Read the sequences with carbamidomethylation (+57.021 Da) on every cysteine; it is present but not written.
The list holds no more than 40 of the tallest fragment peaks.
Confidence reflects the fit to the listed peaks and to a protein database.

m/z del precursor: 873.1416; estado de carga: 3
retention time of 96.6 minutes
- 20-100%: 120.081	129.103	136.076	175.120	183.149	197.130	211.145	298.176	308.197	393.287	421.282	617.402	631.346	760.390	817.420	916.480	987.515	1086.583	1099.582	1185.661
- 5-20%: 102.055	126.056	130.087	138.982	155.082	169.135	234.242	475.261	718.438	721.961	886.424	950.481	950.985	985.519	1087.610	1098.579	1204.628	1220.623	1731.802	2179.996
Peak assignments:
| m/z | ion |
|---|---|
| 102.06 | immonium E |
| 129.10 | y1-H2O |
| 130.09 | y1-NH3 |
| 155.08 | int(PG) |
| 169.14 | int(PV-CO) |
| 183.15 | a2 |
| 197.13 | int(PV) |
| 211.15 | b2 |
| 298.18 | int(PVT) |
| 308.20 | b3 |
| 393.29 | a4 |
| 421.28 | b4 |
| 475.26 | y4 |
| 617.40 | b6 |
| 631.35 | y6 |
| 718.44 | b7 |
| 760.39 | y7 |
| 817.42 | y8 |
| 916.48 | y9 |
| 950.48 | y20++ |
| 950.99 | y20++ isotope |
| 987.52 | y10 |
| 1086.58 | y11 |
| 1185.66 | y12 |
Interpretation: LPPLPVTPGM[Oxidation]EGAGVVVAVGEGVGDRK
Certainty: 0.95
Not ruled out: -
Molecular formula: C115H193N31O36S | Mass error: +3.2 ppm | Cleavages seen: 13 of 26 | Source protein: Synaptic vesicle membrane protein VAT-1 homolog (Vat1, Q62465) | Taxon: Mus musculus | Neutral mass: 2616.403 Da

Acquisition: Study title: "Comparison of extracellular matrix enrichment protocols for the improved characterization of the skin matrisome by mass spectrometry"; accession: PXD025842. The specimen is from Mus musculus. Skin fractionated by sequential buffers; 10 µg soluble protein or 5 mg pellet reduced, alkylated, PNGase-F deglycosylated, Lys-C/trypsin digested, C18 desalted; LC-MS/MS on Q Exactive HF. Experimental condition: material: back skin; extract: enzymatic decellularization (phospholipase A2). Proteolysis: trypsin. For these measurements the instrument was Q Exactive HF.